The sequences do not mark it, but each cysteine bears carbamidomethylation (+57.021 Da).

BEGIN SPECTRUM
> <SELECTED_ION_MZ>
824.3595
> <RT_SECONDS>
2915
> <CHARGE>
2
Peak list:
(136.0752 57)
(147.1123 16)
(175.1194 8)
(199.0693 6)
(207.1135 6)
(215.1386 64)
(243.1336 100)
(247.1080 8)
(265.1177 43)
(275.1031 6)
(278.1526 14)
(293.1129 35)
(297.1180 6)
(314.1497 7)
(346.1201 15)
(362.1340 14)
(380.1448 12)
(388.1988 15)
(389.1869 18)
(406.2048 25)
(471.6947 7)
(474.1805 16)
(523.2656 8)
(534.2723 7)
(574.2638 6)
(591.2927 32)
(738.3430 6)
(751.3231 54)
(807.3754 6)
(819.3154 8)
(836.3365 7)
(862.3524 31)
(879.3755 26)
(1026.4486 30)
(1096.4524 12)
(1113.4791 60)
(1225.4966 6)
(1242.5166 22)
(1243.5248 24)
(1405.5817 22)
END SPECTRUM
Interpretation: LEYESFQCGQQMK, secure
Mods: only the fixed ones
Intensity explained: 86%
Bond coverage: 10 of 12
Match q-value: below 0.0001
Neutral mass: 1646.704 Da
Interpreted peaks:
| m/z | ion |
|---|---|
| 136.0752 | imm(Y) |
| 147.1123 | y1 |
| 215.1386 | a2 |
| 243.1336 | b2 |
| 265.1177 | EY-CO internal |
| 275.1031 | EY-H2O internal |
| 278.1526 | y2 |
| 293.1129 | EY internal |
| 346.1201 | QCG internal |
| 362.1340 | YES-H2O internal |
| 380.1448 | YES internal |
| 388.1988 | y3-H2O |
| 389.1869 | y3-NH3 |
| 534.2723 | y4 |
| 574.2638 | y5-NH3 |
| 591.2927 | y5 |
| 751.3231 | y6 |
| 862.3524 | y7-NH3 |
| 879.3755 | y7 |
| 1026.4486 | y8 |
| 1096.4524 | b9-H2O |
| 1113.4791 | y9 |
| 1225.4966 | b10-NH3 |
| 1242.5166 | b10 |
| 1243.5248 | b10 iso1 |
| 1405.5817 | y11 |

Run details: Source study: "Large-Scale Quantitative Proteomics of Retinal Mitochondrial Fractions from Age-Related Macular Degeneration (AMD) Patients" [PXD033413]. The origin of the sample is Homo sapiens. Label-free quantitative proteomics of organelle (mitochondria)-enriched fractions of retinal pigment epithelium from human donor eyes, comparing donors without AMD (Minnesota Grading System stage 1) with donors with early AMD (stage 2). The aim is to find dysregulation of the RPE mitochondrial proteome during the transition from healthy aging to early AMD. Digestion was done with trypsin. Instrument | Orbitrap Fusion Lumos.